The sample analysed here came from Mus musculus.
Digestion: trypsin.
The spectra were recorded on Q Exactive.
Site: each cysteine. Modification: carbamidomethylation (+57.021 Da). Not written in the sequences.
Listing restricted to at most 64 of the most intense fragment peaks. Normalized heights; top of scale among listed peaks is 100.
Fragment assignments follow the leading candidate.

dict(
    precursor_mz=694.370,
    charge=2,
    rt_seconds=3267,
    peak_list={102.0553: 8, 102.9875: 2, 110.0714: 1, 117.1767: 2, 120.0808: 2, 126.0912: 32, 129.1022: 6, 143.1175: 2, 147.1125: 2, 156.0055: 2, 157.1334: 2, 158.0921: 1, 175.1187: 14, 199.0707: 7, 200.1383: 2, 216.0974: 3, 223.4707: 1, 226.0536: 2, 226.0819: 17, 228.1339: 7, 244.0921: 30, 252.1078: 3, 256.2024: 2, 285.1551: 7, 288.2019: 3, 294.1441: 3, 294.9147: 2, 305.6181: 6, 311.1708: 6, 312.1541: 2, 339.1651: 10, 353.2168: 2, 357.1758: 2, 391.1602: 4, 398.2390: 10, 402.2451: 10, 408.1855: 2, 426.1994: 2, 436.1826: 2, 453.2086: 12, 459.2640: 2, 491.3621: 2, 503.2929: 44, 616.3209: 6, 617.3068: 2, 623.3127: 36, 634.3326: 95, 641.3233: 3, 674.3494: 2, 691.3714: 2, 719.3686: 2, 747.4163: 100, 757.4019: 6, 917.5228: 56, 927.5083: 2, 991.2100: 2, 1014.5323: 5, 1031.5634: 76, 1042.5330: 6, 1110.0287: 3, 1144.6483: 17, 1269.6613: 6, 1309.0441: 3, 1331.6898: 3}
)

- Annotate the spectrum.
  * 175.12 = y1
* 288.20 = y2
* 402.25 = y3
* 503.29 = y4
* 634.33 = y5
* 747.42 = y6
* 917.52 = y7
* 459.26 = y7^2+
* 1031.56 = y8
* 1144.65 = y9
* 244.09 = b2
* 357.18 = b3
* 641.32 = b5
* 158.09 = y1-NH3
* 616.32 = y5-H2O
* 617.31 = y5-NH3
* 1014.53 = y8-NH3
* 226.08 = b2-H2O
* 339.17 = b3-H2O
* 453.21 = b4-H2O
* 623.31 = b5-H2O
* 102.06 = a1
* 216.10 = a2
* 200.14 = int NL-CO
* 228.13 = int NL
* 285.16 = int NK[Acetyl]
* 398.24 = int LNK[Acetyl]
* 126.09 = imm. K(ac)-NH3
* 143.12 = imm. K(ac)

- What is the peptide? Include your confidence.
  {"ENLNK[Acetyl]LMTNLR": "secure"}

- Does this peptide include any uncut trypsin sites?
  Zero missed sites.

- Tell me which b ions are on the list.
  b2, b3 and b5.

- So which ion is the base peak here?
  You are looking at y6 at m/z 747.4163, which corresponds to the last 6 residues (LMTNLR), charge 1+.